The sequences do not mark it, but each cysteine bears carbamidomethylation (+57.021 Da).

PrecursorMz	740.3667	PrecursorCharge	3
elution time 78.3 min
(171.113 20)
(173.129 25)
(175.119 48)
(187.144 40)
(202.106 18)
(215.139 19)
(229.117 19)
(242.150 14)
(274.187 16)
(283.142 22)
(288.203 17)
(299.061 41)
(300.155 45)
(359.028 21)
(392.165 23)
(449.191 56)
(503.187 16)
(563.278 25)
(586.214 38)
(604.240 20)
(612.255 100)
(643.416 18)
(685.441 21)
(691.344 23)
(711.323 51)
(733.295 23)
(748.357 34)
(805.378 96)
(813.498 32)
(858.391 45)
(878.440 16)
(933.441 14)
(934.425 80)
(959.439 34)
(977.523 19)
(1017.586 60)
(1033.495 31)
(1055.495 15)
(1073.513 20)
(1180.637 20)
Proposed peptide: TLDGTPM[+15.9949]IVEIVEGGGATESAR
Confidence in the match: 90%
Modified residues: oxidation on M7
Theoretical neutral mass: 2218.0787 Da
Bond coverage: 9 of 21
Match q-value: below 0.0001
Protein: RRM domain-containing protein (Esi_0370_0009, D8LLT1)
Residues: 172-193
Neutral mass: 2218.078 Da
Peaks accounted for:
y_1 175.119
a_2 187.144
b_2 215.139
y_5 563.278
y_7 691.344
y_8 748.357
y_9 805.378
y_10 934.425
y_11 1033.495
b_10-H2O 1055.495
b_10 1073.513

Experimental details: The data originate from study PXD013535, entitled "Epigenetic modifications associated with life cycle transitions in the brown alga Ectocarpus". Sample from Ectocarpus siliculosus. Histones acid-extracted from isolated nuclei, TCA-precipitated, separated on 14% SDS-PAGE; bands excised and digested with trypsin/LysC (or chymotrypsin, ArgC, elastase); nanoLC-MS/MS on Q Exactive HF-X or TripleTOF 6600, Mascot search. The sample: strain: Ec32; material: histones from isolated nuclei; extract: acid-extracted histones, SDS-PAGE gel band, protease digest. Digestion of the proteins employed trypsin. These are HCD spectra acquired on Q Exactive HF-X.